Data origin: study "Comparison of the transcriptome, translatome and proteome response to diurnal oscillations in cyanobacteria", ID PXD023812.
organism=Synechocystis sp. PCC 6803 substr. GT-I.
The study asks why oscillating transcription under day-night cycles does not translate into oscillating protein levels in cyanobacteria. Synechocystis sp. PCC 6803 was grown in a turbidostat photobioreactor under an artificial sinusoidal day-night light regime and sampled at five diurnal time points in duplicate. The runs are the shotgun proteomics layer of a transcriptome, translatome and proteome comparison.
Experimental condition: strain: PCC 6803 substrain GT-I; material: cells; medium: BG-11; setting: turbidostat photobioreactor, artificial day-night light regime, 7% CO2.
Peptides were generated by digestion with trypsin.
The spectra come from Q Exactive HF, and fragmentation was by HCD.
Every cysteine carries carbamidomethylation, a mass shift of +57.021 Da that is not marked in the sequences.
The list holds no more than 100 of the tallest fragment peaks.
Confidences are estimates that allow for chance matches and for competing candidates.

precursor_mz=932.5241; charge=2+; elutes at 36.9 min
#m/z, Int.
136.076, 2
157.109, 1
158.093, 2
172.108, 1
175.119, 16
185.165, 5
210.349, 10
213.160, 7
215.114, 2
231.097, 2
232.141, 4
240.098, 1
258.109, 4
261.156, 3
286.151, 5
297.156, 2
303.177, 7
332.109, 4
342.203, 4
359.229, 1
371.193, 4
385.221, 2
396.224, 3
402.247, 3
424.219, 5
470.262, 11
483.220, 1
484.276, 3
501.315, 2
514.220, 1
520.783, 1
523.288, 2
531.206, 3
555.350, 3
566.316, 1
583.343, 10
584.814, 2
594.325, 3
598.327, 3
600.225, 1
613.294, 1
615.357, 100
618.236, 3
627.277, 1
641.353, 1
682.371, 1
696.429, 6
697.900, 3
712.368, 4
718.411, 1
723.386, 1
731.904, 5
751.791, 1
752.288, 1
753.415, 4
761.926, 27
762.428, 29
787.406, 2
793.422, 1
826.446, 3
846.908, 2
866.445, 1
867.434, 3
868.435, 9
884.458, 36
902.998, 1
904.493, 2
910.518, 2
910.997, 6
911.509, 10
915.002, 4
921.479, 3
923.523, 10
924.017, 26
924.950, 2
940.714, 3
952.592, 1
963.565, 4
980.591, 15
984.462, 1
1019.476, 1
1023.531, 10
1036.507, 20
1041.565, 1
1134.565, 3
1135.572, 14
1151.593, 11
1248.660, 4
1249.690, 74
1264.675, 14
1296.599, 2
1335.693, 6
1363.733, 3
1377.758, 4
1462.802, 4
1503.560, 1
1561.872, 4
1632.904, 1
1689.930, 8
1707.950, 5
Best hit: VLEQIIQRPGDNVVAGR
Estimated confidence: very strong, 99%
Mods: none | Precursor mass error: +0.5 ppm | Intensity explained: 77% | Bond coverage: 14 of 16
Peak identities: 157.109 is y1-H2O, 158.093 is y1-NH3, 175.119 is y1, 185.165 is a2, 213.160 is b2, 215.114 is y2-NH3, 232.141 is y2, 240.098 is internal-EQ-H2O, 258.109 is internal-EQ, 286.151 is y3-NH3, 303.177 is y3, 342.203 is b3, 371.193 is internal-LEQ, 385.221 is y4-NH3, 402.247 is y4, 470.262 is b4, 483.220 is internal-PGDNV, 484.276 is internal-LEQI, 501.315 is y5, 520.783 is y10(2+), 555.350 is a5, 566.316 is b5-NH3, 583.343 is b5, 584.814 is y11(2+), 598.327 is y6-NH3, 615.357 is y6, 641.353 is y12(2+), 682.371 is b12(2+), 696.429 is b6, 697.900 is y13(2+), 712.368 is y7-H2O, 723.386 is b13-NH3(2+), 731.904 is b13(2+), 753.415 is y14-NH3(2+), 761.926 is y14(2+), 762.428 is y14(2+) iso1, 787.406 is y8, 826.446 is y15(2+), 866.445 is y9-H2O, 867.434 is y9-NH3, 884.458 is y9, 923.523 is precursor-H2O(2+), 924.017 is precursor-NH3(2+), 952.592 is a8, 963.565 is b8-NH3, 980.591 is b8, 1023.531 is y10-NH3, 1151.593 is y11-NH3, 1249.690 is b11, 1264.675 is y12-NH3, 1363.733 is b12, 1377.758 is y13-NH3, 1462.802 is b13, 1561.872 is b14, 1632.904 is b15, 1689.930 is b16